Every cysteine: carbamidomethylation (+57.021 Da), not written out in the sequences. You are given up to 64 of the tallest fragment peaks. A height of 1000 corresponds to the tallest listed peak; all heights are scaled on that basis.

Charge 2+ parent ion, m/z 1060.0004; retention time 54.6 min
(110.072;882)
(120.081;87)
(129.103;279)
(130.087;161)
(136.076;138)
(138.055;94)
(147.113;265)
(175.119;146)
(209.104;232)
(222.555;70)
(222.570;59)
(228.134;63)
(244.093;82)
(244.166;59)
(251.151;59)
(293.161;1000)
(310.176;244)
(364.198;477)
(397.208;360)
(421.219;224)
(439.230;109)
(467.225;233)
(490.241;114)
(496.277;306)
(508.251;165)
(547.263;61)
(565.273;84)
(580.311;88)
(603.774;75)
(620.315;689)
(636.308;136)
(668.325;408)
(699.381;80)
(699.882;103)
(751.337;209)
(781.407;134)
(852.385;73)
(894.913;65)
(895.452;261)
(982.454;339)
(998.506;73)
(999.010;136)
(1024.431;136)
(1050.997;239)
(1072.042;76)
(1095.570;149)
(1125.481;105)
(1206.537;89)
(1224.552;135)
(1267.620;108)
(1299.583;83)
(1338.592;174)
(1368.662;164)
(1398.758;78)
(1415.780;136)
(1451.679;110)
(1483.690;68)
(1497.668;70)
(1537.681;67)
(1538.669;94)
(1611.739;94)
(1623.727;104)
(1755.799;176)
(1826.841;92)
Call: [Acetyl]-LHAGSGADTGDTVNIGDVSYK
Assignment confidence: confident
Mods: acetylation on the N-terminus
Elemental formula: C89H139N25O35
Calculated monoisotopic mass: 2117.9865 Da
Mass error: -0.1 ppm
Matched intensity: 76%
Source protein: von Willebrand factor A domain-containing protein 8 (VWA8, A3KMH1)
Organism: Homo sapiens
Neutral mass: 2117.986 Da
Order not shown by the fragments: G10-D11, G16-D17
Fragment annotation: 147.11 y1, 310.18 y2, 397.21 y3, 496.28 y4, 668.33 y6, 781.41 y7, 895.45 y8, 1095.57 y10, 1267.62 y12, 1368.66 y13, 1483.69 y14, 1611.74 y16, 1755.80 y18, 1826.84 y19, 982.45 y20 2+, 293.16 b2, 364.20 b3, 421.22 b4, 508.25 b5, 565.27 b6, 636.31 b7, 751.34 b8, 852.39 b9, 1024.43 b11, 1125.48 b12, 1224.55 b13, 1338.59 b14, 1451.68 b15, 1623.73 b17, 129.10 y1-H2O, 130.09 y1-NH3, 490.24 b5-H2O, 547.26 b6-H2O, 1206.54 b13-H2O, 603.77 b13-H2O 2+, 1051.00 precursor-H2O 2+, 209.10 internal HA, 228.13 internal NI, 244.09 internal GAD, 110.07 immonium H, 136.08 immonium Y

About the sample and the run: Sample from Homo sapiens. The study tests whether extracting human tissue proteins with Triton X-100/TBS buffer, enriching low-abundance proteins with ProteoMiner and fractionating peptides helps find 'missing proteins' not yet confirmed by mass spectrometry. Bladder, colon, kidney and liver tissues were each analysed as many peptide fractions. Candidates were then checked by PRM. Recorded for this sample: material: kidney tissue; method: LC-MS/MS, Q Exactive HF. Peptides were fragmented with HCD.